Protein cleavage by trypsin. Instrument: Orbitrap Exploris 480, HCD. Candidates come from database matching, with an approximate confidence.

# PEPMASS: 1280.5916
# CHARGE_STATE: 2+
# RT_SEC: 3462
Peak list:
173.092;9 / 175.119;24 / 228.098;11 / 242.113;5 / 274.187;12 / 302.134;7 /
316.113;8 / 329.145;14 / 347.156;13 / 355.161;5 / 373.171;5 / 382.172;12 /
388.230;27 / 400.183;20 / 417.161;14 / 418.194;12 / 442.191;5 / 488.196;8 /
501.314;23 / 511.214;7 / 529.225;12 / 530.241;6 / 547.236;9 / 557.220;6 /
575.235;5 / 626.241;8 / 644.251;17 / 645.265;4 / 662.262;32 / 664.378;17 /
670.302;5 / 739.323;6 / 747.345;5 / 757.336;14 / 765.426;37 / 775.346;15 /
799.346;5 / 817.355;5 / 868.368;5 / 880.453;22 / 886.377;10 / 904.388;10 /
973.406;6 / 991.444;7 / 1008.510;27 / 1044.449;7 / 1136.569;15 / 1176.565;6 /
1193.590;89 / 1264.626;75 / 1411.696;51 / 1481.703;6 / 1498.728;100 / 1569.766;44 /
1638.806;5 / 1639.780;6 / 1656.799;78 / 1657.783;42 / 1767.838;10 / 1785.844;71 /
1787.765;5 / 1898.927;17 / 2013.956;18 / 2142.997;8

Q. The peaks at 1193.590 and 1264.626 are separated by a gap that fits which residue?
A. The observed gap, 71.036, agrees with the residue mass of alanine (A), 71.037.

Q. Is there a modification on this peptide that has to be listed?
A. No modification to report.

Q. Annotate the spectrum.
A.
| m/z | ion |
|---|---|
| 173.092 | int AT |
| 175.119 | y1 |
| 228.098 | b3-H2O |
| 274.187 | y2 |
| 302.134 | int TAE |
| 316.113 | int AED |
| 329.145 | b4-H2O |
| 347.156 | b4 |
| 373.171 | int ATAE |
| 388.230 | y3 |
| 400.183 | b5-H2O |
| 417.161 | int TAED |
| 418.194 | b5 |
| 501.314 | y4 |
| 529.225 | b6-H2O |
| 547.236 | b6 |
| 644.251 | b7-H2O |
| 662.262 | b7 |
| 664.378 | y5 |
| 757.336 | b8-H2O |
| 765.426 | y6 |
| 775.346 | b8 |
| 880.453 | y7 |
| 886.377 | b9-H2O |
| 904.388 | b9 |
| 973.406 | b10-H2O |
| 1008.510 | y8 |
| 1044.449 | b11-H2O |
| 1136.569 | y9 |
| 1176.565 | y10-NH3 |
| 1193.590 | y10 |
| 1264.626 | y11 |
| 1411.696 | y12 |
| 1481.703 | y13-NH3 |
| 1498.728 | y13 |
| 1569.766 | y14 |
| 1639.780 | y15-NH3 |
| 1656.799 | y15 |
| 1767.838 | y16-H2O |
| 1785.844 | y16 |
| 1898.927 | y17 |
| 2013.956 | y18 |
| 2142.997 | y19 |

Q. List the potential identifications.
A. SSATAEDIESASFAGQQDTYLNVR
Assignment confidence: 99%

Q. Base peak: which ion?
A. m/z 1498.728 is due to y13, that is, the last 13 residues (SFAGQQDTYLNVR), charge 1+.

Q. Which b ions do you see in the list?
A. b4, b5, b6, b7, b8 and b9.

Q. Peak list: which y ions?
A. y1, y2, y3, y4, y5, y6, y7, y8, y9, y10, y11, y12, y13, y14, y15, y16, y17, y18 and y19.